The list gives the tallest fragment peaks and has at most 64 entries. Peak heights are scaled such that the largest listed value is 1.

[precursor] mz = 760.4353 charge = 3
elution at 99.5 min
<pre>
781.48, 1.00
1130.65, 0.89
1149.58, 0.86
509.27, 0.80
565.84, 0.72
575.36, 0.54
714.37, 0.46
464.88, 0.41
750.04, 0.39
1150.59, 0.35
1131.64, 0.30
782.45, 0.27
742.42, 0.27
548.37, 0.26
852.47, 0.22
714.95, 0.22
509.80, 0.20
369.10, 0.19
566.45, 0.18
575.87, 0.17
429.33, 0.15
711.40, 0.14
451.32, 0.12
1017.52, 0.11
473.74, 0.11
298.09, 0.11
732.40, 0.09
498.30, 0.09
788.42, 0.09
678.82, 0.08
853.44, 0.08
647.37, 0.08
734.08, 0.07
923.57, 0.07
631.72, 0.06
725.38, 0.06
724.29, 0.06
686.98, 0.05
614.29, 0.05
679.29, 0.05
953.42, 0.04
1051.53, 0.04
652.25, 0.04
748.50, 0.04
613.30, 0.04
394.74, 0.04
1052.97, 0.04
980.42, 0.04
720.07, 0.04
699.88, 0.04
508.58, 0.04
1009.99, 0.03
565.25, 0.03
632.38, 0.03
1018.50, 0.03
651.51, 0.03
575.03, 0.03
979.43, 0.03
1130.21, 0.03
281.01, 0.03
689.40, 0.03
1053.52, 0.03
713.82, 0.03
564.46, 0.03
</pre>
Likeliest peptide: (+304.21)-LADALSAALPEAAPADPLLR
Confidence: 90%
Next best: none close
PTMs: a TMTpro tag on the N-terminus | Molecular formula: C96[13C]7H172N24[15N]2O31 | Calculated monoisotopic mass: 2278.2857 Da | Precursor mass error: -0.7 ppm | Matched intensity: 70% | Cleavages seen: 10 of 19 | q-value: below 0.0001 | From protein: Arginine--tRNA ligase (argS, A0A291QCZ5) | Precursor neutral mass: 2278.284 Da | Order not shown by the fragments: L1-L5, S6-A7, P14-A15, P17-R20
Ion assignments:
498.30,y4
613.30,y5
781.48,y7
852.47,y8
923.57,y9
1149.58,y11
575.36,y11 2+
788.42,b5
473.74,b7 2+
1017.52,b8
509.27,b8 2+
1130.65,b9
565.84,b9 2+
614.29,b10 2+
678.82,b11 2+
714.37,b12 2+
750.04,b13 2+
566.45,y11-H2O 2+
647.37,a4
782.45,y7 isotope
853.44,y8 isotope
1018.50,b8 isotope
1131.64,b9 isotope
1150.59,y11 isotope

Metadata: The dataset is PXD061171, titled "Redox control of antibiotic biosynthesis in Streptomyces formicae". The sample was sourced from Streptomyces formicae. Sample conditions: material: whole-cell biomass; medium: SFM agar; time: 5 days growth. Digestion enzyme: trypsin. The spectra come from Orbitrap Eclipse, and fragmentation was by CID. Low-resolution MS/MS; allow 0.5 m/z on fragment masses.